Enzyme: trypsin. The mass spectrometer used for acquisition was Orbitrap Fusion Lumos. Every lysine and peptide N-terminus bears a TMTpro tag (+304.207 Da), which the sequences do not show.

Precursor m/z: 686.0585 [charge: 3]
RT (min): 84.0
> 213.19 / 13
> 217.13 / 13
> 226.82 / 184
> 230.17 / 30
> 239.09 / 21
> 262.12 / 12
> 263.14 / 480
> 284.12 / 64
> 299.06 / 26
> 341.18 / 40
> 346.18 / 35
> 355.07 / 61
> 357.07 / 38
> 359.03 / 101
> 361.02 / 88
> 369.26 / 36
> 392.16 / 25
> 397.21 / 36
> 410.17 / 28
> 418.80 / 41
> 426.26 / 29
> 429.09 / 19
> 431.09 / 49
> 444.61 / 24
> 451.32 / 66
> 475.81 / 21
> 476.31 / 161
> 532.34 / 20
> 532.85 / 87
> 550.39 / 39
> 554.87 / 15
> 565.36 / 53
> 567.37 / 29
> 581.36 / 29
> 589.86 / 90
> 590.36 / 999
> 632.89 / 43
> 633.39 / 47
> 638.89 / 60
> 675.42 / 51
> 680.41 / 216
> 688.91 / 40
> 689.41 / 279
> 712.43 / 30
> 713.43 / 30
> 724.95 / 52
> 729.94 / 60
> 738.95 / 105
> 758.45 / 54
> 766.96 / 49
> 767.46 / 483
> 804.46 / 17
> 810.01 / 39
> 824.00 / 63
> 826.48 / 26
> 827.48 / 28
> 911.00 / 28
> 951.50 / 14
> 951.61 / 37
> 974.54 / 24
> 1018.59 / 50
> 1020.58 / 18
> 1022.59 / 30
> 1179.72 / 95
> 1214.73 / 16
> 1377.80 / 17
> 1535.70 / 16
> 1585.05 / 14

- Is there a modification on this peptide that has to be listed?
  Yes, this peptide carries oxidation on M11.

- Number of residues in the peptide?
  Peptide length = 13 residues.

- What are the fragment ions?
  263.14 y2, 346.18 y3-CH4SO, 369.26 b1++, 392.16 y3-H2O, 410.17 y3, 418.80 b2++, 476.31 b3++, 532.85 b4++, 581.36 b5-H2O++, 590.36 b5++, 638.89 b6++, 680.41 b7-H2O++, 689.41 b7++, 729.94 b8-H2O++, 738.95 b8++, 758.45 b9-H2O++, 767.46 b9++, 824.00 b10++, 951.61 b3, 1179.72 b5

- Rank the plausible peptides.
  KVDIDPTVGLM(+15.99)PF
Posterior probability: 0.99

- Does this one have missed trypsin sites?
  The missed-cleavage count is 1, with no cut after K1.

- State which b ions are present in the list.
  b1, b2, b3, b4, b5, b6, b7, b8, b9 and b10.